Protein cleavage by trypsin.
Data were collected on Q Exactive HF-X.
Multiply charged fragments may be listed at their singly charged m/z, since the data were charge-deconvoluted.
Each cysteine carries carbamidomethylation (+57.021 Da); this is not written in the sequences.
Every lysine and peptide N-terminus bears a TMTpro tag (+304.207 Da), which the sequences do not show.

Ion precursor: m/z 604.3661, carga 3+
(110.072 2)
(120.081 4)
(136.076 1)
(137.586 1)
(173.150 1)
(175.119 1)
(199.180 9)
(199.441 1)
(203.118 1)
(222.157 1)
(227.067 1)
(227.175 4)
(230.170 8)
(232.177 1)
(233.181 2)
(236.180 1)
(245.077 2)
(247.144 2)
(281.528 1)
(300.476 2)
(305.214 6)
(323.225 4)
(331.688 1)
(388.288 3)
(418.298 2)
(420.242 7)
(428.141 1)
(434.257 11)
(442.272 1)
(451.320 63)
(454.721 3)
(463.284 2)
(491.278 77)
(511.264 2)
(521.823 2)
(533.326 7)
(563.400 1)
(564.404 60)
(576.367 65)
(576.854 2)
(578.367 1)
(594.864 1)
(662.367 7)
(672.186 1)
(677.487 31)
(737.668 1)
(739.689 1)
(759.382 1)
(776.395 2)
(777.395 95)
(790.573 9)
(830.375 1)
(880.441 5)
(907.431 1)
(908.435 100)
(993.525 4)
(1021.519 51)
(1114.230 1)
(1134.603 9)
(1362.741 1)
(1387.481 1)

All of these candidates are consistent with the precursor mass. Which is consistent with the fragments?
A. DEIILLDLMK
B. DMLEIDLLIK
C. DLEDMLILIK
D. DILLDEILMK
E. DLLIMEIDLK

(C)

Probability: 99%
Peaks accounted for: 908.44 b5, 777.40 b4, 451.32 y1, 564.40 y2, 1021.52 b6, 677.49 y3, 199.18 int(LI-CO), 1134.60 b7, 790.57 y4, 662.37 b3, 533.33 b2, 420.24 b1, 305.21 tag ion, 880.44 a5, 227.18 int(LI), 993.53 a6, 245.08 int(ED), 227.07 int(ED-H2O), 759.38 b4-H2O